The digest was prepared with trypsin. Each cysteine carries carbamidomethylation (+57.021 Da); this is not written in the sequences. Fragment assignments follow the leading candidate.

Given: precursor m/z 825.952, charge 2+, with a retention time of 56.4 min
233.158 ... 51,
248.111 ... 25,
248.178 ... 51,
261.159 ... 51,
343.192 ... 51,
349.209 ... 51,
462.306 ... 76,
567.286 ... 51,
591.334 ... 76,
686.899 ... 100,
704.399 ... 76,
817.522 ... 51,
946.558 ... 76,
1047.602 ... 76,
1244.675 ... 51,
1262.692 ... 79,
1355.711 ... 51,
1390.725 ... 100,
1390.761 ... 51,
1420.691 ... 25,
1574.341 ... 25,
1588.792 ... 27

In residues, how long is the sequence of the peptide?
Its length is 14 residues.

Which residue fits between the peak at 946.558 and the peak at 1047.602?
Taking the difference yields 101.044, in agreement with threonine (T), residue mass 101.048.

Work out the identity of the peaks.
349.209 [y3 +TTK] | 462.306 [y4 +L] | 591.334 [y5 +E] | 704.399 [y6 +L] | 817.522 [y7 +L] | 946.558 [y8 +E] | 1047.602 [y9 +T] | 1262.692 [y11 +TN] | 1390.725 [y12 +Q] | 261.159 [b2 +LF] | 1244.675 [y11-H2O] | 233.158 [a2]

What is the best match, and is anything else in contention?
- LFQTNTELLELTTK (prob. 99%)

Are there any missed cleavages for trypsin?
Zero missed sites.

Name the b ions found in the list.
b2.